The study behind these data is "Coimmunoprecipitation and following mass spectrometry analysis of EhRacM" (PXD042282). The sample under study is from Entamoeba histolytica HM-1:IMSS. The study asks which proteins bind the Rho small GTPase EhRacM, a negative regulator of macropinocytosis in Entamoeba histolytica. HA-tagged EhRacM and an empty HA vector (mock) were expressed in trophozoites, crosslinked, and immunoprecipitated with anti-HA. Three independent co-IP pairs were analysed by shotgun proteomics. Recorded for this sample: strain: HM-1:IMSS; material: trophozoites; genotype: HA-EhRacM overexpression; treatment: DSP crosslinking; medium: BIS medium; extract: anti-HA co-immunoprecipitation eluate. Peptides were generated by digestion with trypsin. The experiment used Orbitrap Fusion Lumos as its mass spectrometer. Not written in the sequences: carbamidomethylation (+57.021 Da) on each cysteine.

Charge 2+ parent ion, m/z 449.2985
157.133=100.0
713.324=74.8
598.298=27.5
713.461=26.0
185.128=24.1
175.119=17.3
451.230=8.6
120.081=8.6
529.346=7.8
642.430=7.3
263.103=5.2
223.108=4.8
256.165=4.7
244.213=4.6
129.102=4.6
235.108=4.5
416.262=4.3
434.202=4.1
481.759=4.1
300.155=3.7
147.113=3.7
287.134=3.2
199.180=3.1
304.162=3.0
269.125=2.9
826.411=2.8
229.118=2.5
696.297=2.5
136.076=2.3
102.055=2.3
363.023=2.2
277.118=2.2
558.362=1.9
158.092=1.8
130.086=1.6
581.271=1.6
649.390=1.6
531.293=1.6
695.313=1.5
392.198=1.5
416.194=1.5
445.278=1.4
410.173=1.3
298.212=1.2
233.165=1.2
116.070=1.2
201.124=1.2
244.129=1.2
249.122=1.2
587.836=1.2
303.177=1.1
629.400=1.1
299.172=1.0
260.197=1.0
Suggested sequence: AIALLLQR (very high, 99%)
PTMs: none; Calculated monoisotopic mass: 896.5807 Da; Backbone bonds with an ion: 6 of 7; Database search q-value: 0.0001; Source protein: Leucine-rich repeat containing protein (EHI_164460, B1N3D5); Neutral mass: 896.582 Da; Residues the ladder does not order: A1-I2
Assignments:
157.13	a2
158.09	y1-NH3
175.12	y1
185.13	b2
256.17	b3
298.21	int(IAL)
303.18	y2
416.26	y3
529.35	y4
642.43	y5
713.46	y6
Likely also present: AIDFFER, charge 2, m/z 449.23; its peaks: b3 300.16, y2 304.16, y3 451.23, y4 598.30, y5 713.32, y6 826.41